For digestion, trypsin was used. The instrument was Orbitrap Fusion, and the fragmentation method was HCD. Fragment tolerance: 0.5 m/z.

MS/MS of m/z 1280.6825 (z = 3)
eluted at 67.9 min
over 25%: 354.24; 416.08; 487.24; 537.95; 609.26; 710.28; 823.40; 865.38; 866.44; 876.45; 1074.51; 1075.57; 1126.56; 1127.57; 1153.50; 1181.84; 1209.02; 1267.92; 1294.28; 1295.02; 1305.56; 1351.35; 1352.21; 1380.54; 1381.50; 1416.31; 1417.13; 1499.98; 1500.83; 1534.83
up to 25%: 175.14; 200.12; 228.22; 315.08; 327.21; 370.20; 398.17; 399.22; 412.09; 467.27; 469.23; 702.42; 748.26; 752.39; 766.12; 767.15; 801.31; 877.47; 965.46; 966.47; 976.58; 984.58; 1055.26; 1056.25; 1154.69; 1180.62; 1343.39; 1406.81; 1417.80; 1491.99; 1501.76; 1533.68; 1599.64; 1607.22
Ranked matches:
1. VVQAASATLPTVPQKPSQNFQIQTTEPTPTQVYIR picked at isotope +1 (tentative, 50%)
2. VVQAASATLPTVPQKPSQNFQIQTTEPTPTQ(+0.98)VYIR (speculative, 30%)
3. anything else (speculative, 20%)
Precursor neutral mass: 3839.026 Da (M+1 peak)
Interpreted peaks for the first candidate:
y1	175.14
y7	876.45
y9	1074.51
y9++	537.95
y13	1533.68
y19++	1126.56
y23++	1351.35
y26++	1499.98
y28++	1607.22
b3	327.21
b4	398.17
b5	469.23
b15	1491.99
b22++	1153.50
b24++	1267.92
b7-H2O	609.26
b9-H2O	823.40
a4	370.20
y9 iso1	1075.57